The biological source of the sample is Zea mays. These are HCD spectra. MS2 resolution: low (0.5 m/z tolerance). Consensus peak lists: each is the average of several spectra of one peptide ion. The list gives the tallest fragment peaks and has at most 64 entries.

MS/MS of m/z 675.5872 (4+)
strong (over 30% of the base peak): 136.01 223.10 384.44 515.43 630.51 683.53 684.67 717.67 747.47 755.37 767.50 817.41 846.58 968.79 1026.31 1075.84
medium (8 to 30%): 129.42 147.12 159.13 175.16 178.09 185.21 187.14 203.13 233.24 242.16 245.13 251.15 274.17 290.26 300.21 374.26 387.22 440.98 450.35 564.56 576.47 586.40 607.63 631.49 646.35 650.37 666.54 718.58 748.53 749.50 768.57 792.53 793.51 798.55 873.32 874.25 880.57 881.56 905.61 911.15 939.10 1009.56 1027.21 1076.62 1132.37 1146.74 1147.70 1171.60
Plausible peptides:
1) YSGELVDDELARAEAAELHDAVVAR [very strong, 99%]
Mods: none; Molecular formula: C115H183N33O42; Calculated mass: 2698.3198 Da; Matched intensity: 60%; Order taken from the database: Y1-S2, G3-E4, D8-E14, A21-A24
Fragment matches:
m/z 175.16: y1 +R
m/z 515.43: y5
m/z 630.51: y6 +D
m/z 767.50: y7 +H
m/z 384.44: y7^2+
m/z 880.57: y8 +L
m/z 440.98: y8^2+
m/z 1009.56: y9 +E
m/z 576.47: y11^2+ +AA
m/z 968.79: y18^2+
m/z 646.35: y18^3+
m/z 1026.31: y19^2+ +D
m/z 684.67: y19^3+
m/z 1075.84: y20^2+ +V
m/z 717.67: y20^3+
m/z 1132.37: y21^2+ +L
m/z 755.37: y21^3+
m/z 817.41: y23^3+ +GE
m/z 251.15: b2 +YS
m/z 233.24: b2-H2O
m/z 290.26: b3-H2O
m/z 223.10: a2
m/z 136.01: imm(Y)
m/z 631.49: y6 isotope
m/z 768.57: y7 isotope
m/z 881.56: y8 isotope